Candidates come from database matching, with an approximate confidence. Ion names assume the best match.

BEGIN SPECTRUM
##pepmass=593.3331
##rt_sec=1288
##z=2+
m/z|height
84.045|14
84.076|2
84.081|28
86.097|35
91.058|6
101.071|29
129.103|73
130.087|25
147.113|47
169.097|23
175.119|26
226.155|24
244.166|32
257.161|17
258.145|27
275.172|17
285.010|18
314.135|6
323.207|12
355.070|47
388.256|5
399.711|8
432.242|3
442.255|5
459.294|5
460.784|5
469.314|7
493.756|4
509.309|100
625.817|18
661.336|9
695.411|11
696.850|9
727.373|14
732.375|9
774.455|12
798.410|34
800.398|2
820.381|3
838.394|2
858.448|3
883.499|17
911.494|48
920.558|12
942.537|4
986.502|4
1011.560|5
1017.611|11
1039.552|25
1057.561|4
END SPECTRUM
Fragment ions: y1 = 147.11, y2 = 275.17, y3 = 388.26, y4 = 459.29, b6 = 727.37, b7 = 798.41, b7++ = 399.71, b8 = 911.49, b9 = 1039.55, y1-H2O = 129.10, y1-NH3 = 130.09, y2-H2O = 257.16, y2-NH3 = 258.15, a8 = 883.50, a9 = 1011.56, E-H2O immonium = 84.05, K-NH3 immonium = 84.08, L/I immonium = 86.10, Q immonium = 101.07
Match: LAQREEALQK
Estimated confidence: 90%
Mods: none | Elemental formula: C50H88N16O17 | Error: +0.3 ppm | Explained intensity: 52% | Bond coverage: 4 of 9 | Neutral mass: 1184.652 Da | Residues whose order the peaks leave open: L1-E6

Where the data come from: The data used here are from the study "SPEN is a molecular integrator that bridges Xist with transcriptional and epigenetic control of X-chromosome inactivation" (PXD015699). The sample analysed here came from Mus musculus. Proteins were cut into peptides with trypsin. Recorded with HCD fragmentation (instrument: Q Exactive HF-X).